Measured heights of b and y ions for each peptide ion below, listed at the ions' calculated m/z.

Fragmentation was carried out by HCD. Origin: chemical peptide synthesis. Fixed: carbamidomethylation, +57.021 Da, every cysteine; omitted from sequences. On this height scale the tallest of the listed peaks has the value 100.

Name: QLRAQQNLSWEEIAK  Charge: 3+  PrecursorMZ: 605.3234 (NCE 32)
moz:147.113; abundance:48; ion:y1
moz:218.150; abundance:11; ion:y2
moz:242.150; abundance:6; ion:b2
moz:299.177; abundance:8; ion:b5 2+
moz:331.234; abundance:10; ion:y3
moz:420.228; abundance:20; ion:b7 2+
moz:460.277; abundance:21; ion:y4
moz:469.288; abundance:8; ion:b4
moz:476.770; abundance:10; ion:b8 2+
moz:589.319; abundance:31; ion:y5
moz:597.347; abundance:39; ion:b5
moz:725.405; abundance:21; ion:b6
moz:775.398; abundance:52; ion:y6
moz:786.910; abundance:8; ion:y13 2+
moz:839.448; abundance:47; ion:b7
moz:862.430; abundance:100; ion:y7
moz:975.515; abundance:11; ion:y8

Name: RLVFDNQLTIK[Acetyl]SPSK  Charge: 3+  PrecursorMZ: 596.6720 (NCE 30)
moz:147.113; abundance:4; ion:y1
moz:234.145; abundance:3; ion:y2
moz:270.192; abundance:4; ion:b2
moz:316.182; abundance:2; ion:b5 2+
moz:331.198; abundance:19; ion:y3
moz:351.213; abundance:5; ion:y6 2+
moz:369.261; abundance:29; ion:b3
moz:373.203; abundance:16; ion:b6 2+
moz:401.737; abundance:4; ion:y7 2+
moz:418.230; abundance:25; ion:y4
moz:437.233; abundance:13; ion:b7 2+
moz:458.279; abundance:1; ion:y8 2+
moz:493.775; abundance:4; ion:b8 2+
moz:516.329; abundance:20; ion:b4
moz:544.298; abundance:8; ion:b9 2+
moz:579.330; abundance:5; ion:y10 2+
moz:588.335; abundance:40; ion:y5
moz:631.356; abundance:29; ion:b5
moz:701.419; abundance:32; ion:y6
moz:745.399; abundance:22; ion:b6
moz:802.467; abundance:100; ion:y7
moz:873.458; abundance:61; ion:b7
moz:915.551; abundance:22; ion:y8
moz:986.542; abundance:9; ion:b8
moz:1087.589; abundance:4; ion:b9
moz:1200.674; abundance:2; ion:b10

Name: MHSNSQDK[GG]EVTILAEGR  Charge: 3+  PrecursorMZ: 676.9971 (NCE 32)
moz:175.119; abundance:6; ion:y1
moz:232.140; abundance:20; ion:y2
moz:269.107; abundance:48; ion:b2
moz:356.139; abundance:7; ion:b3
moz:361.183; abundance:9; ion:y3
moz:432.220; abundance:33; ion:y4
moz:470.182; abundance:4; ion:b4
moz:521.722; abundance:4; ion:b8 2+
moz:545.304; abundance:63; ion:y5
moz:557.214; abundance:5; ion:b5
moz:586.243; abundance:6; ion:b9 2+
moz:635.778; abundance:4; ion:b10 2+
moz:658.388; abundance:43; ion:y6
moz:685.272; abundance:8; ion:b6
moz:759.436; abundance:100; ion:y7
moz:800.299; abundance:20; ion:b7
moz:858.504; abundance:49; ion:y8
moz:987.547; abundance:31; ion:y9
moz:1042.437; abundance:4; ion:b8
moz:1229.685; abundance:5; ion:y10
moz:1270.548; abundance:2; ion:b10
moz:1344.712; abundance:4; ion:y11